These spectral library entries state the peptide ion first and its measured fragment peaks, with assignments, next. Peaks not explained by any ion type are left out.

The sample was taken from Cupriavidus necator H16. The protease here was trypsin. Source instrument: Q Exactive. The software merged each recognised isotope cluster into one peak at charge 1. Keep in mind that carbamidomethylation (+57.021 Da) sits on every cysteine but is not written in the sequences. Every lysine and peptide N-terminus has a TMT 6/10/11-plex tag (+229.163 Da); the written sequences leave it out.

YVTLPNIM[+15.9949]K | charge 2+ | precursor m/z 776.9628
136.076/23 Imm-Y
230.171/100 cleaved tag
325.189/6 internal LPN
365.238/9 a1
376.277/45 y1
393.235/22 b1
459.314/6 y2-CH4SO
492.303/14 b2
593.351/21 b3
688.424/6 b4-H2O
706.437/10 b4
783.495/27 y5-CH4SO
847.491/4 y5
997.625/4 y7-CH4SO
Confidence in the match: 98%

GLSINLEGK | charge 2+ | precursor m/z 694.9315
230.171/63 cleaved tag
259.198/2 a1
287.193/9 b1
372.282/6 a2
376.277/14 y1
400.278/7 b2
433.299/14 y2
459.314/2 a3
487.310/11 b3
562.342/7 y3
572.399/4 a4
600.393/6 b4
675.425/4 y4
714.438/9 b5
772.442/2 y5-NH3
789.468/7 y5
827.520/5 b6
902.553/2 y6
956.564/7 b7
989.585/5 y7
1388.855/100 precursor
Confidence in the match: 99%

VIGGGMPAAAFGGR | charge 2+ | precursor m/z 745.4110
104.054/2 Imm-M
112.088/5 Imm-R-NH3
120.082/8 Imm-F
141.103/2 internal PA-CO
158.093/6 y1-NH3
169.098/6 internal PA
175.120/13 y1
215.115/2 y2-NH3
230.172/66 cleaved tag
240.136/8 internal PAA
272.137/5 y3-NH3
289.164/3 y3
301.246/31 a1
311.173/5 internal PAAA
329.241/41 b1
414.330/3 a2
419.207/5 y4-NH3
436.232/3 y4
442.325/11 b2
458.243/2 internal PAAAF
490.242/1 y5-NH3
499.346/4 b3
507.272/2 y5
556.368/3 b4
578.306/2 y6
613.389/12 b5
729.371/5 y8-NH3
841.484/6 b7
877.439/2 y9
912.522/10 b8
934.457/3 y10
983.560/6 b9
991.481/6 y11
1048.501/27 y12
1054.595/5 b10
1161.586/34 y13
1489.819/100 precursor
Confidence in the match: 99%